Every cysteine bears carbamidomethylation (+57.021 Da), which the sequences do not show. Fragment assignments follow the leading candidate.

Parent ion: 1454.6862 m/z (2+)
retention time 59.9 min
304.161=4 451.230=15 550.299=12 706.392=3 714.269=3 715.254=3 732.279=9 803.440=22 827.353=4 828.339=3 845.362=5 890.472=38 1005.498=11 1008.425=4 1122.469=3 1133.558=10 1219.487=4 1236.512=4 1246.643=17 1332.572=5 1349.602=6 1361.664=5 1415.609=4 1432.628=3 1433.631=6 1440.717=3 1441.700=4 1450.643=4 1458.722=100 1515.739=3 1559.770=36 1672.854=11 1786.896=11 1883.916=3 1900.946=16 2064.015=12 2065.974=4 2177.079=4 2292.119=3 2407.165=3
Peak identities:
mz,ion
304.161,y2 +ER
451.230,y3 +F
550.299,y4 +V
706.392,y6 +GV
803.440,y7 +P
890.472,y8 +S
1005.498,y9 +D
1133.558,y10 +Q
1246.643,y11 +L
1361.664,y12 +D
1458.722,y13 +P
1559.770,y14 +T
1672.854,y15 +L
1786.896,y16 +N
1900.946,y17 +N
2064.015,y18 +Y
2177.079,y19 +L
2292.119,y20 +D
732.279,b8
845.362,b9 +L
1008.425,b10 +Y
1122.469,b11 +N
1236.512,b12 +N
1349.602,b13 +L
1450.643,b14 +T
1440.717,y13-H2O
1441.700,y13-NH3
1883.916,y17-NH3
714.269,b8-H2O
715.254,b8-NH3
827.353,b9-H2O
828.339,b9-NH3
1219.487,b12-NH3
1332.572,b13-NH3
1432.628,b14-H2O
Possible sequences: {"AN(+0.98)SASANDLYNNLTPDLQDSPGVVFER": "50%", "ANSASAN(+0.98)DLYNNLTPDLQDSPGVVFER": "45%"}
Neutral mass: 2907.358 Da

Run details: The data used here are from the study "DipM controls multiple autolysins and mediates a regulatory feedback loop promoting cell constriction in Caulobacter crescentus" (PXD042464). Source organism: Caulobacter vibrioides. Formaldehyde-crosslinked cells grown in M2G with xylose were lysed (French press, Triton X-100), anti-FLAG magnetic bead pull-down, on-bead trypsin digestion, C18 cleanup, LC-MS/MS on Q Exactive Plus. The sample: strain: NA1000 derivative; material: cells; extract: anti-FLAG co-immunoprecipitation after formaldehyde crosslinking. Cleavage enzyme: trypsin. Acquisition: HCD on Q Exactive Plus.